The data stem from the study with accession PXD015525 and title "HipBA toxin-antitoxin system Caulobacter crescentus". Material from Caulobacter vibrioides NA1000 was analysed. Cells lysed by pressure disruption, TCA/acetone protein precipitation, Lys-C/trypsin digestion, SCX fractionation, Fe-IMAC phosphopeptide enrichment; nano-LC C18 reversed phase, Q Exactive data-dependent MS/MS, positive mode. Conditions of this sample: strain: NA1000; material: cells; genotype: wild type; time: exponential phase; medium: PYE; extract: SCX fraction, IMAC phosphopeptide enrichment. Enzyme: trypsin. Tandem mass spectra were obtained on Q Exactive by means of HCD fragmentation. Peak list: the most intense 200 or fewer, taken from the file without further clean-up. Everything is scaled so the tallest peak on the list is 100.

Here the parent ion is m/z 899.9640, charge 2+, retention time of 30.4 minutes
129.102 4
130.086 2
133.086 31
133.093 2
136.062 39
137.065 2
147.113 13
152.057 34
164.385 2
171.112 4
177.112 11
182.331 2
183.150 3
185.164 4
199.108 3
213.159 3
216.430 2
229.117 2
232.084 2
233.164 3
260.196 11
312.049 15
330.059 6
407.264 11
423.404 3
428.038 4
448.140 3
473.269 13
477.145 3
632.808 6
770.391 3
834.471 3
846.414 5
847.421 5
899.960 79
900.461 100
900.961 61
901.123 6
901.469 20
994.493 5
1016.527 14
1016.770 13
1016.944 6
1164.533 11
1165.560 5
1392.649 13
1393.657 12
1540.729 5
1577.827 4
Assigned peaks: 147.113 (y1 +K), 260.196 (y2 +L), 407.264 (y3 +F), 846.414 (b8), 1164.533 (b11 +FGN), 1392.649 (b13 +VE), 129.102 (y1-H2O), 130.086 (y1-NH3), 899.960 (precursor²⁺), 847.421 (b8 13C), 900.461 (precursor²⁺ 13C), 900.961 (precursor²⁺ 13C2), 901.469 (precursor²⁺ 13C3), 1393.657 (b13 13C)
First choice: (+27.99)-YVGGLRGDFGNVEFLK
P(correct): 35%
Measured neutral mass: 1797.913 Da